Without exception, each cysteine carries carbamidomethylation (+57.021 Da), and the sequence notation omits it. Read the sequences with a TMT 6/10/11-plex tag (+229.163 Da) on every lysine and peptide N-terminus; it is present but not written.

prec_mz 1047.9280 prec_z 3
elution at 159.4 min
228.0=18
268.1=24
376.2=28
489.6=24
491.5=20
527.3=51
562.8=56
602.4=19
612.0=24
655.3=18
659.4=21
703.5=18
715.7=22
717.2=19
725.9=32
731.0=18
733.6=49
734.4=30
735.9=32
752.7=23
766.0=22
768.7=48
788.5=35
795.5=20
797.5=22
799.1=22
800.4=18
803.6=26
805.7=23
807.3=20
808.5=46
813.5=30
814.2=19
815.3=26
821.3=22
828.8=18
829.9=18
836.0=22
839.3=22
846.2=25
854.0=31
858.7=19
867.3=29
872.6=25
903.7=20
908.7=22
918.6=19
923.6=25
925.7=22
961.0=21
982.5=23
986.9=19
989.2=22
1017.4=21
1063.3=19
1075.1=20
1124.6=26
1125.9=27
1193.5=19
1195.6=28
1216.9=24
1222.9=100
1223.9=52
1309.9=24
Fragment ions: 376.2 y1 | 489.6 y2 | 491.5 b3 | 527.3 b9 2+ | 562.8 b10 2+ | 602.4 y3 | 612.0 y9 2+ | 715.7 y4 | 768.7 b14 2+ | 867.3 b7 | 961.0 b18 2+ | 982.5 b8 | 1124.6 b10 | 1125.9 y8 | 1195.6 b11 | 1222.9 y9 | 1223.9 y9 iso1 | 1309.9 y10
Likeliest peptide: GFGGAM[+15.9949]TDAAALNILALSPPAQNLLLK
Confidence: 0.99
Modifications: oxidation on M6 | Formula: C136[13C]8H239N33[15N]2O40S | Monoisotopic mass: 3140.7673 Da | Error: -1.6 ppm | Bonds covered: 14 of 26 | Order not shown by the fragments: G1-G3, G4-T7, L12-I14, L15-L17, P20-N23

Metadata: Biological source: Homo sapiens. The proteins had been digested by trypsin. Fragmentation by HCD; spectra measured on Orbitrap Fusion. MS2 resolution: low (0.5 m/z tolerance).